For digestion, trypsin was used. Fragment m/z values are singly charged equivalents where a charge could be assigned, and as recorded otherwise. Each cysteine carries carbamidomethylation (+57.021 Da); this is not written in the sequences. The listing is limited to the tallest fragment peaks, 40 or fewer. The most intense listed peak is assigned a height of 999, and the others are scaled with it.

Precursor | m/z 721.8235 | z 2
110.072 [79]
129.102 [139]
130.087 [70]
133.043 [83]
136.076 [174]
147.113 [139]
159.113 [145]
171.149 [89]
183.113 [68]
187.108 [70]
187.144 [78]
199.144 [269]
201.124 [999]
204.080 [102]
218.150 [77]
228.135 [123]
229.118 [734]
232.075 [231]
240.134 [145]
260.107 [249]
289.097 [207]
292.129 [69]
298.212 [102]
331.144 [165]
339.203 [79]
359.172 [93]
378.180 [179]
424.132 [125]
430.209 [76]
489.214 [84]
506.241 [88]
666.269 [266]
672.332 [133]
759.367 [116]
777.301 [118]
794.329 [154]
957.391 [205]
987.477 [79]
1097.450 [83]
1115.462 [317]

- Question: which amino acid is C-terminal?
  The residue is lysine (K).

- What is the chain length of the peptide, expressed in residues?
  It has 12 residues.

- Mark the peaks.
  147.113  y1+ +K
218.150  y2+ +A
378.180  y3+ +C
506.241  y4+ +Q
666.269  y5+ +C
794.329  y6+ +Q
957.391  y7+ +Y
1115.462  y9+ +GT
229.118  b2+ +DL
129.102  y1-H2O+
130.087  y1-NH3+
489.214  y4-NH3+
777.301  y6-NH3+
1097.450  y9-H2O+
759.367  b7-H2O+
201.124  a2+
204.080  internal-CA-CO
232.075  internal-CA
289.097  internal-QC
292.129  internal-YQ
133.043  imm C(cam)
136.076  imm Y

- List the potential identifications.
  DLVGTYQCQCAK
Posterior probability: 99%